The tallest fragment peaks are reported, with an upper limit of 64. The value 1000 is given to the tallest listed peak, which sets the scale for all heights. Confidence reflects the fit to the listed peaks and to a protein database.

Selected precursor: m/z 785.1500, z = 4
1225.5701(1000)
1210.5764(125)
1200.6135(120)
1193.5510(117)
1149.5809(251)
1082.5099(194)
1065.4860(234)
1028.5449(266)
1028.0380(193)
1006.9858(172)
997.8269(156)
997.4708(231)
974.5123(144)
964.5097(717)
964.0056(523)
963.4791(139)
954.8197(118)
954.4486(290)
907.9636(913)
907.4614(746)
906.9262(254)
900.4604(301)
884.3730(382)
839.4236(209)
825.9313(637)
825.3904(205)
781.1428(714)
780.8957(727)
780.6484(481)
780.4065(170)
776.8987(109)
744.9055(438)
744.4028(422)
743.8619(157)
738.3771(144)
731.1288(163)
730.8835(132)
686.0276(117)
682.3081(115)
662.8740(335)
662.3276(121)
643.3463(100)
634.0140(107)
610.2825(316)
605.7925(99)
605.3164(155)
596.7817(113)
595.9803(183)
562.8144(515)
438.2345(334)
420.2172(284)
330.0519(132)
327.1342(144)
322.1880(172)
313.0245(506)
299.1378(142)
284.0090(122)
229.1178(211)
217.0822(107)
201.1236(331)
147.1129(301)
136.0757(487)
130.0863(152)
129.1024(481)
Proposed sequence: SEFKRKYGKSLYYYIQQDTKGDYQK via the M+1 peak
P(correct): 0.90
Mods: none | Chemical formula: C144H214N36O43 | Theoretical neutral mass: 3135.5665 Da | Residues the ladder does not order: S1-E2, F3-K9, G21-D22
Interpreted peaks: 907.96 is b14++ M+1, 907.46 is b14++, 780.90 is precursor-NH3++++ M+1, 964.51 is b15++ M+1, 781.14 is precursor-NH3++++ M+2, 825.93 is b13++, 964.01 is b15++, 562.81 is b9++, 136.08 is imm Y, 129.10 is y1-H2O+, 780.65 is precursor-NH3++++, 744.91 is b12++ M+1, 744.40 is b12++, 662.87 is b11++, 438.23 is y3+, 201.12 is internal-SL, 610.28 is y5+, 147.11 is y1+, 900.46 is b22+++, 954.45 is y8+, 420.22 is y7++, 1028.54 is b16++ M+1, 906.93 is y14++, 1149.58 is b18++, 1065.49 is y9-NH3+, 839.42 is y7+, 825.39 is y13++, 1082.51 is y9+, 1028.04 is b16++, 1006.99 is y16++, 780.41 is precursor-H2O++++, 731.13 is y23++++ M+1, 743.86 is y12++, 605.32 is b14+++, 130.09 is y1-NH3+, 738.38 is y6+, 327.13 is internal-YY, 299.14 is internal-YY-CO, 963.48 is y15++, 730.88 is y23++++, 1210.58 is y10+, 662.33 is y11++, 954.82 is b23+++, 1193.55 is y10-NH3+, 596.78 is y10-H2O++, 217.08 is b2+, 605.79 is y10++

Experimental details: Biological source: Homo sapiens. The enzyme used for digestion was trypsin. The data were collected using HCD fragmentation.